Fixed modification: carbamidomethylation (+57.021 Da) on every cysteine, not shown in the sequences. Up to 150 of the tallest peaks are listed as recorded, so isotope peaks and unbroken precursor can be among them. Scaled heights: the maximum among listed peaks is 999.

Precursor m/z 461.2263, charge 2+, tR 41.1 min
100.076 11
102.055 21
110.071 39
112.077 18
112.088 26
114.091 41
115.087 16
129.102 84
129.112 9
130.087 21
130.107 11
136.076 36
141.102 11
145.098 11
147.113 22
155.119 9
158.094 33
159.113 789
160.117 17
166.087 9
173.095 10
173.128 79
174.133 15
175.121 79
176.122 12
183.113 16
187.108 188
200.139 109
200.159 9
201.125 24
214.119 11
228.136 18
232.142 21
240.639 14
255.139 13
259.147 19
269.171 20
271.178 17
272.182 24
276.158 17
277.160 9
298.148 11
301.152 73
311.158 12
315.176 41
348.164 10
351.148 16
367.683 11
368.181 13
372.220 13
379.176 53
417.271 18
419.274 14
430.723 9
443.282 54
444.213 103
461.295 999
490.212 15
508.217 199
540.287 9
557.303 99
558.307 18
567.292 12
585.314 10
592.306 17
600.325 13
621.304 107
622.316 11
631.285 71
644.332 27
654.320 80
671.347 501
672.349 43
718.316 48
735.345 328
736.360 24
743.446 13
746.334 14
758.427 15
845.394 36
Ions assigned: 175.121 is y1 +R; 232.142 is y2 +G; 379.176 is y3 +M(ox); 508.217 is y4 +E; 621.304 is y5 +I; 311.158 is y5++; 735.345 is y6 +N; 368.181 is y6++; 187.108 is b2 +SV; 301.152 is b3 +N; 158.094 is y1-NH3; 315.176 is y3-CH4SO; 490.212 is y4-H2O; 557.303 is y5-CH4SO; 671.347 is y6-CH4SO; 718.316 is y6-NH3; 159.113 is a2; 200.139 is int(NI-CO); 214.119 is int(VN); 228.136 is int(NI); 102.055 is Imm-E; 112.088 is Imm-R-NH3; 129.112 is Imm-R; 160.117 is a2 13C; 176.122 is y1 13C; 558.307 is y5-CH4SO 13C; 672.349 is y6-CH4SO 13C
Putative peptide: SVNIEM(ox)GR (0.99)
Calculated mass: 920.4386 Da; Precursor mass error: -0.6 ppm; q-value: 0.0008; From protein: Small ribosomal subunit protein bS18m (RSM18, P40033); Position in protein: 27-34; Protein's organism: Saccharomyces cerevisiae; Measured neutral mass: 920.438 Da; Stretches of unproven order: S1-V2

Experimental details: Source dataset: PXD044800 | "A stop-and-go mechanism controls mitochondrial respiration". The sample was prepared from Saccharomyces cerevisiae. The sample: material: mitochondria. Proteins were proteolysed with trypsin. Mass spectrometer used: Orbitrap Exploris 480.